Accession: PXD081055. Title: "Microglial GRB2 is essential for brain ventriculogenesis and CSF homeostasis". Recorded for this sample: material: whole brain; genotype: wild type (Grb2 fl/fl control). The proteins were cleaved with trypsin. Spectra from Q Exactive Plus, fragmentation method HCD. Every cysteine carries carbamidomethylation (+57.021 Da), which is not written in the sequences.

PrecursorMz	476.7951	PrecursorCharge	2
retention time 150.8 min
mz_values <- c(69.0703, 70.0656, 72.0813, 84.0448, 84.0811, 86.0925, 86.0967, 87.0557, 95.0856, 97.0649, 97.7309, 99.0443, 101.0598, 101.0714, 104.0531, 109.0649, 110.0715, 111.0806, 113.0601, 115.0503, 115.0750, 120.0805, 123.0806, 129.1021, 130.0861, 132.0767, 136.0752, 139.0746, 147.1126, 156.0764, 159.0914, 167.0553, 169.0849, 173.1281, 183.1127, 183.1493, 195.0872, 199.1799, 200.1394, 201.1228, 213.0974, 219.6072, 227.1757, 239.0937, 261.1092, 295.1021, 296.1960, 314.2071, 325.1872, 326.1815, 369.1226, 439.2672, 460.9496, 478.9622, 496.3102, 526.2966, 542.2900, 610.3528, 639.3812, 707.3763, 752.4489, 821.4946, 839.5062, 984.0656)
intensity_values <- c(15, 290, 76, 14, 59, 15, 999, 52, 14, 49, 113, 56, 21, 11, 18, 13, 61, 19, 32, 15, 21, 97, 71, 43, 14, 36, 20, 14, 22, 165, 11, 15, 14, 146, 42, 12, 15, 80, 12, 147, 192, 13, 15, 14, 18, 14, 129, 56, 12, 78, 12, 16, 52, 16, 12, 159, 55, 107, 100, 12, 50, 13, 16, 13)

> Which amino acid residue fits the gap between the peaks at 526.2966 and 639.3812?
The residue matching the gap of 113.0846 is leucine or isoleucine (L/I), residue mass 113.0841.

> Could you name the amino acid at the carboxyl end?
That is lysine (K).

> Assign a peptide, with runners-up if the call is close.
LLSLELHK
Conf.: 0.98

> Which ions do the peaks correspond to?
y1 147.11
y4 526.30
y5 639.38
b2 227.18
b3 314.21
y1-H2O 129.10
y1-NH3 130.09
y7-H2O 821.49
b3-H2O 296.20
a2 199.18
int LS-CO 173.13
int LS-H2O 183.11
int LS 201.12
imm. E-H2O 84.04
imm. K-NH3 84.08
imm. L/I 86.10
imm. H 110.07